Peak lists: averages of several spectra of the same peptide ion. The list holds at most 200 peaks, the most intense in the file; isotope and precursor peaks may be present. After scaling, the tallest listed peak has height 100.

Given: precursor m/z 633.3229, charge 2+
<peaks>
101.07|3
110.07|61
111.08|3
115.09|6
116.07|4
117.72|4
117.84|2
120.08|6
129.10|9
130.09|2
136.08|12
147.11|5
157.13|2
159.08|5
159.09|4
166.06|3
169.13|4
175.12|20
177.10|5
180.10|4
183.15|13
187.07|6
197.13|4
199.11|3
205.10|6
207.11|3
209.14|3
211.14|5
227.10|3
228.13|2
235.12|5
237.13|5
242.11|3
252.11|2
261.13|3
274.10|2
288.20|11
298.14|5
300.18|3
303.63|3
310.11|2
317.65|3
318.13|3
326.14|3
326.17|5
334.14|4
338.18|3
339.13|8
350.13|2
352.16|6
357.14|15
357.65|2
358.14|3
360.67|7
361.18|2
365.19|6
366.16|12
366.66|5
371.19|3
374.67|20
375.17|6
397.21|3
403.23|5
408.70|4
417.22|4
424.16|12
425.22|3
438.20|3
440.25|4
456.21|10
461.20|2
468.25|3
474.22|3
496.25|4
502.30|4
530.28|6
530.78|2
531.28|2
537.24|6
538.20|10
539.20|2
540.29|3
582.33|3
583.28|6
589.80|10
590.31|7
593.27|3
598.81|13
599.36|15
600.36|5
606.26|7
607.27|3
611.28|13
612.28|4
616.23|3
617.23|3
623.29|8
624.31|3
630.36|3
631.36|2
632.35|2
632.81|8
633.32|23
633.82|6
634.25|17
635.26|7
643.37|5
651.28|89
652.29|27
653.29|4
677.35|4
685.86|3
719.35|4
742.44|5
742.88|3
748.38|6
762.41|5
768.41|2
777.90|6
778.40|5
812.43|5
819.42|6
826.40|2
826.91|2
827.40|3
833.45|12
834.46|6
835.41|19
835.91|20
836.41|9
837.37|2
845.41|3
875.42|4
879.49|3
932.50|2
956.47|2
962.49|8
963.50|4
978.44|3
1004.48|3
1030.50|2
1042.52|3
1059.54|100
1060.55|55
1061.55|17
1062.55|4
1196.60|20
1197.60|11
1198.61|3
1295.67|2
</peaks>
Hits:
* GFELAAHHDLR (very strong, 99%)
Bonds covered: 9 of 10
Species: Escherichia coli
Peak identities:
y1 +R	175.12
y2 +L	288.20
y3 +D	403.23
y4 +H	540.29
y5 +H	677.35
y6 +A	748.38
y7 +A	819.42
y8 +L	932.50
b2 +GF	205.10
b3 +E	334.14
b9	978.44
b8-H2O	845.41
a2	177.10
prec(2+)	633.32
immonium H	110.07
immonium F	120.08
immonium H M+1	111.08
prec(2+) M+1	633.82

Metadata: Sample: Escherichia coli. Frag. method: HCD.